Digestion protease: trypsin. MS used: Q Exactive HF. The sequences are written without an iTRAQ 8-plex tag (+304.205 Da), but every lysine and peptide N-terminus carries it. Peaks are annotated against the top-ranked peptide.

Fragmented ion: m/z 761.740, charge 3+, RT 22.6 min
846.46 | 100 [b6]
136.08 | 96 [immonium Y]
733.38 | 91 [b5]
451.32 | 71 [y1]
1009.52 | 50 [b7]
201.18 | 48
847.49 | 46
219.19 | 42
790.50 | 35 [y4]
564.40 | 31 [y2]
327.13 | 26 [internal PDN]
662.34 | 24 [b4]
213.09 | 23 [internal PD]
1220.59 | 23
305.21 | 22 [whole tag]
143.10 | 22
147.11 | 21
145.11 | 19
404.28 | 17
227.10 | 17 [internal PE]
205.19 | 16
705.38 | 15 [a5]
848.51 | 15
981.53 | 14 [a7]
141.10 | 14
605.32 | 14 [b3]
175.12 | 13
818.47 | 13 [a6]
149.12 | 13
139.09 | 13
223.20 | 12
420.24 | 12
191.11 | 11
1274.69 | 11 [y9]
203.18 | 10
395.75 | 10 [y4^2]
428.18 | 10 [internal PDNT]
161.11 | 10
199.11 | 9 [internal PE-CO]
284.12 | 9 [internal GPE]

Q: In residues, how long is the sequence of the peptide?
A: Length: 16 residues.

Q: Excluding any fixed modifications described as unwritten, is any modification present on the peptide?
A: No modification to report.

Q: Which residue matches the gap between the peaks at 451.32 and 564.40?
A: Observed difference: 113.08. Matching residue: leucine or isoleucine (L/I). Residue mass: 113.08.

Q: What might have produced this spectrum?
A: GNEGALYPDNTGPELK (confidence 99%)

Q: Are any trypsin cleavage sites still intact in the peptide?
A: None present.

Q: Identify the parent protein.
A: Hephaestin (A0A3Q1GL81), residues 133 to 148.

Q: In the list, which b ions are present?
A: b3, b4, b5, b6 and b7.